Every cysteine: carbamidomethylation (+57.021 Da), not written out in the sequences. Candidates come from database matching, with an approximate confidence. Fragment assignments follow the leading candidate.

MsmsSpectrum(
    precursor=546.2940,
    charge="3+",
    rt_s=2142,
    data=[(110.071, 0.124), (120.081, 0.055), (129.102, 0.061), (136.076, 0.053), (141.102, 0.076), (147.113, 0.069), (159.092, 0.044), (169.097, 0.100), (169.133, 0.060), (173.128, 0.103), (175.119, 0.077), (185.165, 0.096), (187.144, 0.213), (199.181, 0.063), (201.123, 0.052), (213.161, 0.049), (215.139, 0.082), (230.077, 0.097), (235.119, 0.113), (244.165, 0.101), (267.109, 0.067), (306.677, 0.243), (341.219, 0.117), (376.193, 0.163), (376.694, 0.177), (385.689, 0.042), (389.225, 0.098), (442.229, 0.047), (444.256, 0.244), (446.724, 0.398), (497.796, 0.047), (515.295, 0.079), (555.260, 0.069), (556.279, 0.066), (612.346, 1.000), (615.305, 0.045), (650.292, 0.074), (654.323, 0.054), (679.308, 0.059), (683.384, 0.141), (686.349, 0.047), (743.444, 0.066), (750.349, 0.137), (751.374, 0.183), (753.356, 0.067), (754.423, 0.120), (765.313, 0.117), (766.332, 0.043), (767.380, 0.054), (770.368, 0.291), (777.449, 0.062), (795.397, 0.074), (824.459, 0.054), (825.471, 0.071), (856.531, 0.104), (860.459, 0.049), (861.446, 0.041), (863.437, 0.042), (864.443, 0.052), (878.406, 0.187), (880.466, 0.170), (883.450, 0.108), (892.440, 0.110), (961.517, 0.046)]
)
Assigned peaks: 175.119 is y1 +R, 444.256 is y4 +PTA, 515.295 is y5 +A, 612.346 is y6 +P, 306.677 is y6++, 683.384 is y7 +A, 754.423 is y8 +A, 770.368 is b7, 883.450 is b8 +L, 341.219 is int VGLA
Possible sequences:
1. INQEEVGLAAPAPTAR: high
Modifications: none
Chemical formula: C70H117N21O24
Precursor error: +1.3 ppm
Share of listed intensity explained: 34%
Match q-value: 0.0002
Order not shown by the fragments: I1-G7, P13-A15

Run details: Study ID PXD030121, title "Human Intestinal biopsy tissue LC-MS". In terms of species, the sample is from Homo sapiens. The sample: material: colon biopsy tissue; clinical group: severe ulcerative colitis; treatment: none (no infliximab history). Proteolysis: trypsin. Precursors were fragmented using HCD; instrument: Orbitrap Exploris 480.